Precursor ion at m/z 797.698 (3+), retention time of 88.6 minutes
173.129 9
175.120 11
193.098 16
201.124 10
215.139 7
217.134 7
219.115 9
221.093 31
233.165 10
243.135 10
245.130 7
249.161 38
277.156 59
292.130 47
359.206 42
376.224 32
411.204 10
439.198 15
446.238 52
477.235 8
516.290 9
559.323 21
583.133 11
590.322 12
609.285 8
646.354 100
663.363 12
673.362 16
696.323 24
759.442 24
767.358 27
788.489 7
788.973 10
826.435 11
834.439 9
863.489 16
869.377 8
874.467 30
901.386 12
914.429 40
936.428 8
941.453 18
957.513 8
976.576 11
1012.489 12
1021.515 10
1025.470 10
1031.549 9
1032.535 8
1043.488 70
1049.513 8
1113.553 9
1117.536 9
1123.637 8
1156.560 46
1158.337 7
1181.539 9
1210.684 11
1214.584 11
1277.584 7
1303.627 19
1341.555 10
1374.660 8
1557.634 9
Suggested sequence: IYVVDPFSEC[Carbamidomethyl]C[Carbamidomethyl]M[Oxidation]DISLSPSR (very strong)
Modified residues: carbamidomethylation on C10, carbamidomethylation on C11 and oxidation on M12
Calculated mass: 2390.0593 Da
Bond coverage: 14 of 19
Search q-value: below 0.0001
Protein: Insulin receptor substrate 4 (IRS4, O14654)
Location: 1045-1064
Organism: Homo sapiens
Neutral mass: 2390.072 Da
Stretches of unproven order: I1-Y2, V4-D5, P6-F7, S8-E9, P18-S19
Annotated peaks:
y1 175.120
y3 359.206
y4 446.238
y5 559.323
y6 646.354
y7 759.442
y8 874.467
y9 1021.515
y10 1181.539
y11 1341.555
y13 1557.634
y15++ 901.386
b2 277.156
b3 376.224
b5 590.322
b7 834.439
y10-CH4SO 1117.536
a2 249.161
internal IS-CO 173.129
internal IS 201.124
internal PF-CO 217.134
internal PF 245.130
internal YVVD 477.235
internal C[Carbamidomethyl]C[Carbamidomethyl]M[Oxidation]D 583.133
Looks chimeric with: GYAFIEFASFEDAK/2 at m/z 797.88, with b2 221.093, b3 292.130, b4 439.198, y6 696.323, y7 767.358, y8 914.429, y10 1156.560, y11 1303.627, y12 1374.660

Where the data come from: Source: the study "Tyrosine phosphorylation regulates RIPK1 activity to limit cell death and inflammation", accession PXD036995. Sample organism: Homo sapiens. The study asks how tyrosine phosphorylation of RIPK1 regulates TNF-induced cell death and inflammation. For the proteomics part, Flag-tagged human RIPK1 was overexpressed in HEK293T cells and immunoprecipitated to identify associated proteins, including candidate kinases, by LC-MS/MS of excised gel bands. Conditions of this sample: strain: HEK293T; material: cells; genotype: overexpression of Flag-tagged human RIPK1; treatment: anti-Flag pull-down of Flag-RIPK1; extract: anti-Flag immunoprecipitate, in-gel tryptic digest. The protease here was trypsin. How were the spectra acquired? On Orbitrap Fusion, using HCD.